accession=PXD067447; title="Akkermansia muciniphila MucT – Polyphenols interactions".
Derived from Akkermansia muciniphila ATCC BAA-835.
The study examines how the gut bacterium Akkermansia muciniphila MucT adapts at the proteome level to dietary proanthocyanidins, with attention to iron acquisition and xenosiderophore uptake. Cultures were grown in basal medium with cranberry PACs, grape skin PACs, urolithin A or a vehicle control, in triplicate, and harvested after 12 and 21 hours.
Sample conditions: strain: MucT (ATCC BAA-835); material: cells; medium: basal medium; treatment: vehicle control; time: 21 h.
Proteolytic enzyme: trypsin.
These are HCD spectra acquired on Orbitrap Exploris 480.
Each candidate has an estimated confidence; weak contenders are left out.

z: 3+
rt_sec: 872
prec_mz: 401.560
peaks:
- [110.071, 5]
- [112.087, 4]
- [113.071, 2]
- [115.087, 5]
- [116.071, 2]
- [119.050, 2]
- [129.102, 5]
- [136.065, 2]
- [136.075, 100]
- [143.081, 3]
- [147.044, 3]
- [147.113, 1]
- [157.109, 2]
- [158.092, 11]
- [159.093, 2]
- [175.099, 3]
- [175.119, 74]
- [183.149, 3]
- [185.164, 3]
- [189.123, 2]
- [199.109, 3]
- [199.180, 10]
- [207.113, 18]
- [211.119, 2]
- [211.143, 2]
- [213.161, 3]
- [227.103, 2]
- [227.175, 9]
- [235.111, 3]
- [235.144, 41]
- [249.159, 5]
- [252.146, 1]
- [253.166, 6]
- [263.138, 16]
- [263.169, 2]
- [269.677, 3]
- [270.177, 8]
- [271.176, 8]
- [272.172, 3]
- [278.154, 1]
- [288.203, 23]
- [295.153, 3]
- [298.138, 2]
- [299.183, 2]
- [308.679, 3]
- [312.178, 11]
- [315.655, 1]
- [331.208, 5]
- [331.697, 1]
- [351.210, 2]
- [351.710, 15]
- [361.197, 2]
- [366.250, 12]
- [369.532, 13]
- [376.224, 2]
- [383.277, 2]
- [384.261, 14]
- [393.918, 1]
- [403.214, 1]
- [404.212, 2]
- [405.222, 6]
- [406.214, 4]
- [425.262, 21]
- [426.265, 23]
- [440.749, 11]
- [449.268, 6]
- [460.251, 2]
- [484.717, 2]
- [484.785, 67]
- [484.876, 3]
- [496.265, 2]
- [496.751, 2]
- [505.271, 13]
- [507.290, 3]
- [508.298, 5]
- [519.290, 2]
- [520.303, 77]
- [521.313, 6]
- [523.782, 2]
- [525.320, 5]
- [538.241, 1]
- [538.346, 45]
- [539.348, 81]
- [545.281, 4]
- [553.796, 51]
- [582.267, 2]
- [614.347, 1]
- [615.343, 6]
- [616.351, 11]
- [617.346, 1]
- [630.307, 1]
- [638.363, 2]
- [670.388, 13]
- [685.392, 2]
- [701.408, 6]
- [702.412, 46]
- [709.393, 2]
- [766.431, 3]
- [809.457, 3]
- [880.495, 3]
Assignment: YAAARPLEGVR (confident)
Chemical formula: C53H87N17O15
Backbone bonds with an ion: 7 of 10
Taxon: Akkermansia muciniphila
Neutral mass: 1201.658 Da
Order taken from the database: A4-R5, P6-L7, G9-V10
Marked peaks:
* 175.12 = y1
* 331.21 = y3
* 460.25 = y4
* 670.39 = y6
* 449.27 = y8(2+)
* 484.79 = y9(2+)
* 520.30 = y10(2+)
* 235.11 = b2
* 157.11 = y1-H2O
* 158.09 = y1-NH3
* 809.46 = y7-NH3
* 880.50 = y8-NH3
* 440.75 = y8-NH3(2+)
* 207.11 = a2
* 299.18 = internal AAR
* 112.09 = imm(R-NH3)
* 136.08 = imm(Y)
* 159.09 = y1-NH3+i